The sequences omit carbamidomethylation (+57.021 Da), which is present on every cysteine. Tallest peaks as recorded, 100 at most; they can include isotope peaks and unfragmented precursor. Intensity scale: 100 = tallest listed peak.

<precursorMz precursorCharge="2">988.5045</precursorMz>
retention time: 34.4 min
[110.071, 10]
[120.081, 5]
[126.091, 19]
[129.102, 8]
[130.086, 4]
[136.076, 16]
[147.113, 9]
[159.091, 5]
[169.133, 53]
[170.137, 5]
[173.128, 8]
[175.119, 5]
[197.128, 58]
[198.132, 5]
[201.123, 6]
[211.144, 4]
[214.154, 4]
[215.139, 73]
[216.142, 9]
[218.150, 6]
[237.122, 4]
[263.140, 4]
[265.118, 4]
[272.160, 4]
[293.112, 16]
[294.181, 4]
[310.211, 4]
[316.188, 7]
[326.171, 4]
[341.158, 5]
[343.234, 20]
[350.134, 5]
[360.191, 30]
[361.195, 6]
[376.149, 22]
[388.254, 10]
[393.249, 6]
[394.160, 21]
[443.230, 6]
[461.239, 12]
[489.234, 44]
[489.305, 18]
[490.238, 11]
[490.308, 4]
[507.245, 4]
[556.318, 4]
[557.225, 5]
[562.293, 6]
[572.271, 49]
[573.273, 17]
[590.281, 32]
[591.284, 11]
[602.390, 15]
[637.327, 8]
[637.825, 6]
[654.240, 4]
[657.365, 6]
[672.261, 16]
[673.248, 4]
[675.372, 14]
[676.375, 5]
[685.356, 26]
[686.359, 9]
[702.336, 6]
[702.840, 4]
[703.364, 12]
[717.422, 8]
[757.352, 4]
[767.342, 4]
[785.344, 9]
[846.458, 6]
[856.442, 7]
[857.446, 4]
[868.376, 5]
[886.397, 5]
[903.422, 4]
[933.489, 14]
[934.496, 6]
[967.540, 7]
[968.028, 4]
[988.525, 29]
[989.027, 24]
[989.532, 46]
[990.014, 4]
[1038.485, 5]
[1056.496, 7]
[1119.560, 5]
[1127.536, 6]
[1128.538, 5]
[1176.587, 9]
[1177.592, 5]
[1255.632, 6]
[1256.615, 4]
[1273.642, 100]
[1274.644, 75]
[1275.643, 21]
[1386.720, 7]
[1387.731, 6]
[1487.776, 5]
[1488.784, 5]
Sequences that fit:
  PVYETLPGWSEDITK[+42.0106]AK [0.99]
Formula: C91H138N20O29
Calculated mass: 1974.9939 Da
Precursor mass error: +0.3 ppm
Share of listed intensity explained: 76%
Bond coverage: 15 of 16
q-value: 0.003
Protein: Adenylosuccinate synthetase (purA, Q9X8P6)
Measured neutral mass: 1974.994 Da
Stretches of unproven order: P1-V2
Peak identities: Imm-K(ac)-NH3 at 126.091 | y1-H2O at 129.102 | y1-NH3 at 130.086 | Imm-Y at 136.076 | y1 at 147.113 | Imm-W at 159.091 | a2 at 169.133 | a2 M+1 at 170.137 | b2 at 197.128 | b2 M+1 at 198.132 | y2-NH3 at 201.123 | int LP at 211.144 | int TL at 215.139 | int TL M+1 at 216.142 | y2 at 218.150 | int VY at 263.140 | int YE-CO at 265.118 | int TK[+42.0106] at 272.160 | int YE at 293.112 | int PGW at 341.158 | b3 at 360.191 | b3 M+1 at 361.195 | int YET-H2O at 376.149 | y3 at 388.254 | int YET at 394.160 | a4 at 461.239 | b4 at 489.234 | y4 at 489.305 | b4 M+1 at 490.238 | y4 M+1 at 490.308 | int YETL at 507.245 | b5-H2O at 572.271 | b5-H2O M+1 at 573.273 | b5 at 590.281 | b5 M+1 at 591.284 | y5 at 602.390 | y11++ at 637.327 | y11++ M+1 at 637.825 | int PGWSED at 672.261 | a6 at 675.372 | a6 M+1 at 676.375 | b6-H2O at 685.356 | b6-H2O M+1 at 686.359 | b6 at 703.364 | y6 at 717.422 | y7 at 846.458 | y8 at 933.489 | y8 M+1 at 934.496 | y9 at 1119.560 | y10 at 1176.587 | y10 M+1 at 1177.592 | y11-H2O at 1255.632 | y11-NH3 at 1256.615 | y11 at 1273.642 | y11 M+1 at 1274.644 | y11 M+2 at 1275.643 | y12 at 1386.720 | y12 M+1 at 1387.731 | y13 at 1487.776 | y13 M+1 at 1488.784

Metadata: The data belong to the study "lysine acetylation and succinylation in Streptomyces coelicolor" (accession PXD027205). Sample origin: Streptomyces coelicolor. Proteolysis: trypsin. Instrument: Q Exactive HF-X (fragmentation by HCD).